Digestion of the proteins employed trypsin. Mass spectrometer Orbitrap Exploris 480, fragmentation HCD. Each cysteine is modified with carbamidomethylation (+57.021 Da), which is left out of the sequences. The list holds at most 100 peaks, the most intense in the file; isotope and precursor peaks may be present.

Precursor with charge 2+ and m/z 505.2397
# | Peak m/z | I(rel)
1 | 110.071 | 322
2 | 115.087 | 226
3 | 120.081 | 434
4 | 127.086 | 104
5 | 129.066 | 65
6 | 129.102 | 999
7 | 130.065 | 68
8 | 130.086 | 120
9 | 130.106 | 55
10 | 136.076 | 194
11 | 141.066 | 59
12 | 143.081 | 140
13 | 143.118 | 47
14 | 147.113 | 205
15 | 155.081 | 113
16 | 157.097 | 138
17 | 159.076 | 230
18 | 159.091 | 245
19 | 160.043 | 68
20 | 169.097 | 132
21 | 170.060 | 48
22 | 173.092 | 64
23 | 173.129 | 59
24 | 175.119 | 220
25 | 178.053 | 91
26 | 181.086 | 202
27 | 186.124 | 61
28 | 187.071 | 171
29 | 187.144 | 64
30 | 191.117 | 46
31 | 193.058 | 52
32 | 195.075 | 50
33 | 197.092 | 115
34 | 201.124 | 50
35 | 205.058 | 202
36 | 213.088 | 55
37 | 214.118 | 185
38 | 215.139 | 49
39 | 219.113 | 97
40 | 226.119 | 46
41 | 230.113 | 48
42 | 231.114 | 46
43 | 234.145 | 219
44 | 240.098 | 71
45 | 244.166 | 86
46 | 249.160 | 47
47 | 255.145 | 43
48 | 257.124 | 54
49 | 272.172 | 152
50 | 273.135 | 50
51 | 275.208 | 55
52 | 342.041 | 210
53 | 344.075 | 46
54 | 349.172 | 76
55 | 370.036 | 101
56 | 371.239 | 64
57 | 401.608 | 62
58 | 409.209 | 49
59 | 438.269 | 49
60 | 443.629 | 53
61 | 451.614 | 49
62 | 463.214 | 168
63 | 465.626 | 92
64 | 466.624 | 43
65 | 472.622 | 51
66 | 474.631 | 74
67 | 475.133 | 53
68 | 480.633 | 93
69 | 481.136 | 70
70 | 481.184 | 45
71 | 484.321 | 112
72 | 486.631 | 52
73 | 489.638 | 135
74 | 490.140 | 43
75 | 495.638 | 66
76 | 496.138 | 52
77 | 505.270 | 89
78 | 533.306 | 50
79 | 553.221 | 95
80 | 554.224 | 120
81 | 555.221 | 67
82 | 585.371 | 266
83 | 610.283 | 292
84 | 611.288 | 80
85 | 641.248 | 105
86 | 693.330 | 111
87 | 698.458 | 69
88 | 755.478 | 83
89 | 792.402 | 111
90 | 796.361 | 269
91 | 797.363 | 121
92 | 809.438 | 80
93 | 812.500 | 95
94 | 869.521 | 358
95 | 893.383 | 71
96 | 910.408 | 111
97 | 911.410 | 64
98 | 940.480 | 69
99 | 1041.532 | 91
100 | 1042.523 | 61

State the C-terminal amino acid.
Lysine (K).

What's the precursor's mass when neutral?
1008.465 Da, which is the difference m/z − 1.00728 multiplied by 2.

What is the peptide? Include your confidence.
VNWFNDSK (99%)

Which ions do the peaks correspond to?
y1-H2O at 129.102 | Imm-F at 120.081 | y5 at 610.283 | y6 at 796.361 | Imm-W at 159.091 | y2 at 234.145 | y1 at 147.113 | b2 at 214.118 | y4 at 463.214 | y6+i at 797.363 | y1-NH3 at 130.086 | b2-NH3 at 197.092 | y7 at 910.408 | y5+i at 611.288 | y3 at 349.172 | y7-NH3 at 893.383 | y7+i at 911.410 | a2 at 186.124 | y1-H2O+i at 130.106